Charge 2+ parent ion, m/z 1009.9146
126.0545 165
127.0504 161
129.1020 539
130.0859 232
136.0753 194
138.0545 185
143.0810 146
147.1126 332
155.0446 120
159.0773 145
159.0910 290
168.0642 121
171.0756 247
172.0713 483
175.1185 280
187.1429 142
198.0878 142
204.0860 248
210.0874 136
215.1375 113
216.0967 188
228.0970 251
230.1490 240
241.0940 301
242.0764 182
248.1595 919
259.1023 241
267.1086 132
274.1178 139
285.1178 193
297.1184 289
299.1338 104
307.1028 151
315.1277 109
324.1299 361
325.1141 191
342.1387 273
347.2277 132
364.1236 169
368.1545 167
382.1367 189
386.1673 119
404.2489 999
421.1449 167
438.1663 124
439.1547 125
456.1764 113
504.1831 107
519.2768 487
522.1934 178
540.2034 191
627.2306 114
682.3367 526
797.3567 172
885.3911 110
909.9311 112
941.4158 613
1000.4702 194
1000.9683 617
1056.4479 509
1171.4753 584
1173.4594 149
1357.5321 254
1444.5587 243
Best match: GNSTGGTSWDDGSDYDGVTK
Probability correct: 0.99
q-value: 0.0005; Organism: Arabidopsis thaliana; Measured neutral mass: 2017.815 Da; Peptide ends: one end was not made by the enzyme; Residues the ladder does not order: G1-N2, T4-S8, G12-S13
Fragment ions: 129.1020 [y1-18], 130.0859 [y1-17], 136.0753 [immonium Y], 147.1126 [y1], 155.0446 [b2-17], 159.0773 [internal-TG], 159.0910 [immonium W], 172.0713 [b2], 198.0878 [internal-TGG-18], 216.0967 [internal-TGG], 230.1490 [y2-18], 241.0940 [b3-18], 242.0764 [b3-17], 248.1595 [y2], 259.1023 [b3], 274.1178 [internal-SW], 342.1387 [b4-18], 347.2277 [y3], 404.2489 [y4], 456.1764 [b6-18], 519.2768 [y5], 682.3367 [y6], 797.3567 [y7], 941.4158 [y9], 1056.4479 [y10], 1171.4753 [y11], 1357.5321 [y12]

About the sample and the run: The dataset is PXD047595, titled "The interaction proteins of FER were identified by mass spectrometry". Source organism: Arabidopsis thaliana. Immunoprecipitation-mass spectrometry was used to identify proteins interacting with the receptor-like kinase FERONIA in Arabidopsis, using FER-GFP transgenic plants. A control pull-down was compared with FER-GFP pull-downs at 0 h and 6 h. Sample conditions: genotype: FER-GFP transgenic; treatment: FER-GFP pull-down. Protease used: trypsin. Fragmentation: HCD; instrument: Q Exactive Plus.